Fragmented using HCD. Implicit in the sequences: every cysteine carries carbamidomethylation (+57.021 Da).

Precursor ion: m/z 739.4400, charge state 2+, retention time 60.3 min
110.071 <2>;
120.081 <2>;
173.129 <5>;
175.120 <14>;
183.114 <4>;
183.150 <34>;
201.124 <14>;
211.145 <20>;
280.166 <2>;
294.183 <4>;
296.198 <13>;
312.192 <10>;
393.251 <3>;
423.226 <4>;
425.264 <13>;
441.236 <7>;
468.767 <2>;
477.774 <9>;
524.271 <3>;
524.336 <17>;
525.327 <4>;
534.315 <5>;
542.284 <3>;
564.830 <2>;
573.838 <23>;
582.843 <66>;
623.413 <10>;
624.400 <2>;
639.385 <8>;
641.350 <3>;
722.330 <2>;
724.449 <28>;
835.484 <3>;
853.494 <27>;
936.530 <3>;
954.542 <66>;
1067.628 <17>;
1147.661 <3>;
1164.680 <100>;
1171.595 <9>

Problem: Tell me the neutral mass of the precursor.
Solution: It comes to 1476.865 Da, via (m/z − 1.00728) × 2.

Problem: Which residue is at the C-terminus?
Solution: Arginine, symbol R.

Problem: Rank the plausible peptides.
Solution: ISIPLTETVVLHR (confidence 90%)

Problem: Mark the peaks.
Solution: 175.120 y1 | 425.264 y3 | 524.336 y4 | 724.449 y6 | 853.494 y7 | 477.774 y8(2+) | 1067.628 y9 | 534.315 y9(2+) | 1164.680 y10 | 582.843 y10(2+) | 639.385 y11(2+) | 201.124 b2 | 835.484 y7-H2O | 468.767 y8-H2O(2+) | 1147.661 y10-NH3 | 573.838 y10-H2O(2+) | 183.114 b2-H2O | 296.198 b3-H2O | 393.251 b4-H2O | 173.129 a2 | 183.150 int. IP-CO | 211.145 int. IP | 294.183 int. PLT-H2O | 312.192 int. PLT | 441.236 int. PLTE | 542.284 int. PLTET | 641.350 int. PLTETV | 110.071 H immonium

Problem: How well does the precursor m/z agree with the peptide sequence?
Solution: The expected m/z is 739.4405, making the error -0.7 ppm.